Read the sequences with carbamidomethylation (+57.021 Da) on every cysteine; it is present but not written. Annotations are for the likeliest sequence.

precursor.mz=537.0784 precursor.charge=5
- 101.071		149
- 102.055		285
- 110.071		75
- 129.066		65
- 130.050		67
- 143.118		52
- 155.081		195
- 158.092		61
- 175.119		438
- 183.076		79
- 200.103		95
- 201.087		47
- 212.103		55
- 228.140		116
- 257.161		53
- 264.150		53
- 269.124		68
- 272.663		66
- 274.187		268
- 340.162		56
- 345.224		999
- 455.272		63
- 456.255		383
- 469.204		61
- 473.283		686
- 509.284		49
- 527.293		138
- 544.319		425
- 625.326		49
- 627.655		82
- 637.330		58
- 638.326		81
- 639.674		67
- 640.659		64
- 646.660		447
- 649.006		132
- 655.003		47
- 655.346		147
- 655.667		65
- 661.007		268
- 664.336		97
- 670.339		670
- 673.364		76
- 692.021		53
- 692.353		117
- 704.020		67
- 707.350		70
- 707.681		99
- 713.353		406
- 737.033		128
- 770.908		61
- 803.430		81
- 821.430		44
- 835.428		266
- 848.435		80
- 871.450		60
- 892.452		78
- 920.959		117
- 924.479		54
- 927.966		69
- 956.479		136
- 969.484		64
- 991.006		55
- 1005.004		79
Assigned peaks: 175.12 is y1 +R; 274.19 is y2 +V; 345.22 is y3 +A; 473.28 is y4 +Q; 544.32 is y5 +A; 272.66 is y5++; 673.36 is y6 +E; 770.91 is b13++; 835.43 is b14++ +E; 627.66 is b17+++ +PGG; 969.48 is b18++ +G; 646.66 is b18+++; 1005.00 is b19++ +A; 670.34 is b19+++; 713.35 is b20+++ +E; 737.03 is b21+++ +A; 158.09 is y1-NH3; 257.16 is y2-NH3; 455.27 is y4-H2O; 456.26 is y4-NH3; 527.29 is y5-NH3; 264.15 is y5-NH3++; 655.35 is y6-H2O; 129.07 is internal GA; 155.08 is internal PG; 183.08 is internal AE-H2O; 200.10 is internal AQ; 201.09 is internal AE; 212.10 is internal PGG; 269.12 is internal PGGG; 340.16 is internal PGGGA; 469.20 is internal PGGGAE; 101.07 is immonium Q; 102.06 is immonium E
Call: M(+15.99)TSPSRRPIPCKLEPGGGAEAQAVR, probability 0.90
Mods: oxidation on M1
Monoisotopic mass: 2680.3537 Da
Residues whose order the peaks leave open: M1-L13, P15-G17

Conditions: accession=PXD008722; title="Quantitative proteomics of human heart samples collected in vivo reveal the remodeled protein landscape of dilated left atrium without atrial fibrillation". The sample derives from Homo sapiens. Recorded for this sample: material: right atrium biopsy; clinical group: mitral valve regurgitation; fraction: 5. Proteins were cut into peptides with trypsin. The measurements used Q Exactive as the mass spectrometer and HCD for fragmentation.